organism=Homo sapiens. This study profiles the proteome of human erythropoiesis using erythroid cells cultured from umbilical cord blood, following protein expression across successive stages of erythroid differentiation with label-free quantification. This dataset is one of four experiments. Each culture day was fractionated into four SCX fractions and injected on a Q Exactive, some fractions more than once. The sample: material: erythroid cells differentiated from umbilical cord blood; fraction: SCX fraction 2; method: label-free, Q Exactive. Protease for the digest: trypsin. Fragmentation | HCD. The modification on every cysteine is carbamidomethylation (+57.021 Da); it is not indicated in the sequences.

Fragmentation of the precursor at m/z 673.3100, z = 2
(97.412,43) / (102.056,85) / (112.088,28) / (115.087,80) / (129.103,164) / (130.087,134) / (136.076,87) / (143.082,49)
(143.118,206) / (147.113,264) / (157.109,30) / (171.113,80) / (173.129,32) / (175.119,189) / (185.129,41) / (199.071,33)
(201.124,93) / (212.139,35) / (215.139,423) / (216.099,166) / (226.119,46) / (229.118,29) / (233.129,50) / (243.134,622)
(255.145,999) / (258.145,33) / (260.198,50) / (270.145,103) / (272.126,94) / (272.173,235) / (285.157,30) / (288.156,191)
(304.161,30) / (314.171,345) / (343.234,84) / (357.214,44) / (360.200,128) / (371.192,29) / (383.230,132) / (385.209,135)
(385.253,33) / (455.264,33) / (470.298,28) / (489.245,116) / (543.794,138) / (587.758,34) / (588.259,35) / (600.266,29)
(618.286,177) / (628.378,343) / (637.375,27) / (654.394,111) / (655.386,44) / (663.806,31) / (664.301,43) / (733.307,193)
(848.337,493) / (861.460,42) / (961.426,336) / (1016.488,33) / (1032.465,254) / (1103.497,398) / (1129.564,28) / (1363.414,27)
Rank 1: LQ[+0.9840]AALDDEEAGGR
Reliability: fairly confident, 90%
Alternatives: none
Molecular formula: C54H88N16O24 | Calculated mass: 1344.6157 Da | Precursor error: -7.6 ppm | Share of listed intensity explained: 51% | Bonds covered: 9 of 12 | Organism: Homo sapiens | Neutral mass: 1344.605 Da | Residues the ladder does not order: L1-Q2, A10-G12
Peak assignments:
102.056,imm(E)
112.088,imm(R-17)
115.087,internal-AA-28
143.082,internal-AA
157.109,y1-18
175.119,y1
185.129,internal-AL
201.124,internal-LD-28
215.139,a2
229.118,internal-LD
243.134,b2
272.126,internal-Q[+0.9840]AA
314.171,b3
357.214,a4
360.200,y4
371.192,internal-AALD
385.209,b4
489.245,y5
618.286,y6
664.301,precursor-18^2+
733.307,y7
848.337,y8
961.426,y9
1032.465,y10
1103.497,y11